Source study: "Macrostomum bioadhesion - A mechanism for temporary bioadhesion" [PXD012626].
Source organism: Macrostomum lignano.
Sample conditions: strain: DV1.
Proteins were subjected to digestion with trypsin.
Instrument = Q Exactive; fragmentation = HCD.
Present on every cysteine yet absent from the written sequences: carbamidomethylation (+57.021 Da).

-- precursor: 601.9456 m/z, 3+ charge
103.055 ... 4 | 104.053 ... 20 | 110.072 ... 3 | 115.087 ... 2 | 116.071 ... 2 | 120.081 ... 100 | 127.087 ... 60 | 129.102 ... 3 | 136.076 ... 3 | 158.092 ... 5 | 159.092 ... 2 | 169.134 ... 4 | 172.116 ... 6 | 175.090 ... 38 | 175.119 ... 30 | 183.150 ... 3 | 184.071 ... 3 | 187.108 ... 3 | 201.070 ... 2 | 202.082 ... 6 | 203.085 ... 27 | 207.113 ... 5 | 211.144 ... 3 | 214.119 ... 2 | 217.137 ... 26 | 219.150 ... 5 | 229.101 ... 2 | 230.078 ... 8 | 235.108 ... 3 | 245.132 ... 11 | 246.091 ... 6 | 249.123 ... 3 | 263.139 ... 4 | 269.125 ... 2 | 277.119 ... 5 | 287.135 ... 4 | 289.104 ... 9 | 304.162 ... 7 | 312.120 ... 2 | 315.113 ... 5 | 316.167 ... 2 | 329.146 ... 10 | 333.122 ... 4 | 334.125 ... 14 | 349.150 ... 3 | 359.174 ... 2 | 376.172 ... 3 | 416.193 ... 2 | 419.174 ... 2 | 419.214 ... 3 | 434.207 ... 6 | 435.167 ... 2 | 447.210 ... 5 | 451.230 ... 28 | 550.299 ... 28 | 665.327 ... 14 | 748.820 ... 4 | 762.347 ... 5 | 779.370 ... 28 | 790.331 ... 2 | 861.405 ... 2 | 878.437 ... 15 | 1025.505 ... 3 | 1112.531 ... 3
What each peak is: 175.12 -> y1 +R, 304.16 -> y2 +E, 451.23 -> y3 +F, 550.30 -> y4 +V, 665.33 -> y5 +D, 779.37 -> y6 +N, 878.44 -> y7 +V, 1025.51 -> y8 +F, 1112.53 -> y9 +S, 203.09 -> b2 +AM, 334.13 -> b3 +M, 447.21 -> b4 +I, 158.09 -> y1-NH3, 287.14 -> y2-NH3, 434.21 -> y3-NH3, 762.35 -> y6-NH3, 861.41 -> y7-NH3, 175.09 -> a2, 419.21 -> a4, 184.07 -> int. NS-H2O, 202.08 -> int. NS, 207.11 -> int. SF-CO, 214.12 -> int. VN, 217.14 -> int. MI-CO, 230.08 -> int. ND, 235.11 -> int. SF, 245.13 -> int. MI, 246.09 -> int. MN, 249.12 -> int. FE-CO, 277.12 -> int. FE, 315.11 -> int. MNS-H2O, 329.15 -> int. VND, 333.12 -> int. MNS, 349.15 -> int. NSF, 359.17 -> int. IMN, 376.17 -> int. MMI, 104.05 -> immonium M, 120.08 -> immonium F
Shortlist:
* AMMIMNSFVNDVFER - almost certain
Elemental formula: C78H122N20O23S3 | Theoretical neutral mass: 1802.8154 Da | Error: -0.2 ppm | Explained intensity: 78% | Measured neutral mass: 1802.815 Da | Order taken from the database: A1-M2, M5-N6